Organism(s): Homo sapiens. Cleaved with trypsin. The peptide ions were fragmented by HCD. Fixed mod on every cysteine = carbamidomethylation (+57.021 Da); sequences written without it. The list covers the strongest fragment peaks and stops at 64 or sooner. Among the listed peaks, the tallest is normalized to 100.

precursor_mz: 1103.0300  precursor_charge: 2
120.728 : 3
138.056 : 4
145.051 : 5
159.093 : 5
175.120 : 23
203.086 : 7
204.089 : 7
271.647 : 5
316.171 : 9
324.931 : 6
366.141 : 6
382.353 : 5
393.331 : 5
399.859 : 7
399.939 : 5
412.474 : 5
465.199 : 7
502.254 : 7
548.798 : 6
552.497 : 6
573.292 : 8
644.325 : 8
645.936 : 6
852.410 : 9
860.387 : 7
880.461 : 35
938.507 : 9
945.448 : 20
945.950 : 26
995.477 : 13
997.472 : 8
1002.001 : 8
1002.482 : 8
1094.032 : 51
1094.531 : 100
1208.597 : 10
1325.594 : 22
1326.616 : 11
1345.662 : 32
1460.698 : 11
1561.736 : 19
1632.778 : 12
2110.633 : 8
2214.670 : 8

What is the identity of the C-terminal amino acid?
R (arginine).

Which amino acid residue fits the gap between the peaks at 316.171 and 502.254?
Gap 186.083: tryptophan (W), residue mass 186.079.

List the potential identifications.
1. MAIWAATDHNVDNTTEIFR [0.99]

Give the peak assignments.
{"immonium W": 159.093, "y1": 175.120, "b2": 203.086, "b3": 316.171, "b4": 502.254, "b5": 573.292, "b6": 644.325, "y15 2+": 852.410, "b8": 860.387, "y7": 880.461, "y16 2+": 945.448, "y16 2+ 13C": 945.950, "y8": 995.477, "b9": 997.472, "y17 2+": 1002.001, "precursor-H2O 2+": 1094.032, "precursor-NH3 2+": 1094.531, "y10": 1208.597, "b12": 1325.594, "y11": 1345.662, "y12": 1460.698, "y13": 1561.736, "y14": 1632.778}

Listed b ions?
b2, b3, b4, b5, b6, b8, b9 and b12.